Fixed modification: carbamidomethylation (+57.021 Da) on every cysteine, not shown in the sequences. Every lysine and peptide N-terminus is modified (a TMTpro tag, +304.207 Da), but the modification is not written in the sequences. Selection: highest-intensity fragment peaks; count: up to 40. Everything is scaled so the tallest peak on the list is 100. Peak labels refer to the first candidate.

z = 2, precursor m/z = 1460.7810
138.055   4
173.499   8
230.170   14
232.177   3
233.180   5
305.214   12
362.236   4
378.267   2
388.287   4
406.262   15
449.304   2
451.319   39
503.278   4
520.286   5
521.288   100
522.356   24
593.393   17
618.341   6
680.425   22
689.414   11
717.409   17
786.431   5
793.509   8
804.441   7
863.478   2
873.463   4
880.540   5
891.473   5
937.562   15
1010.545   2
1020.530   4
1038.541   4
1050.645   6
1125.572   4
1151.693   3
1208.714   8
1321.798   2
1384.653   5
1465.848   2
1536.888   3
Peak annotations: 451.319 is y1, 522.356 is y2, 593.393 is y3, 680.425 is y4, 793.509 is y5, 880.540 is y6, 937.562 is y7, 1050.645 is y8, 1151.693 is y9, 1208.714 is y10, 1321.798 is y11, 1465.848 is y13, 1536.888 is y14, 406.262 is b1, 521.288 is b2, 618.341 is b3, 717.409 is b4, 804.441 is b5, 891.473 is b6, 1038.541 is b7, 1125.572 is b8, 1384.653 is b11, 503.278 is b2-H2O, 786.431 is b5-H2O, 873.463 is b6-H2O, 1020.530 is b7-H2O, 378.267 is a1, 689.414 is a4, 863.478 is a6, 1010.545 is a7, 305.214 is whole tag
Possible sequences:
1) TDPVSSFSSGDAGSLGTLGSLSAAK, strong, 90%
Monoisotopic mass: 2919.5322 Da | Bonds covered: 21 of 24 | Protein's organism: Rattus norvegicus | Observed mass: 2919.547 Da | Residues whose order the peaks leave open: S9-D11, G13-S14

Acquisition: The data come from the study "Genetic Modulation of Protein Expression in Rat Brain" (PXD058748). Origin (species): Rattus norvegicus. Sample details: material: whole brain. Proteins were proteolysed with trypsin. Run on Orbitrap Fusion, fragmented with HCD.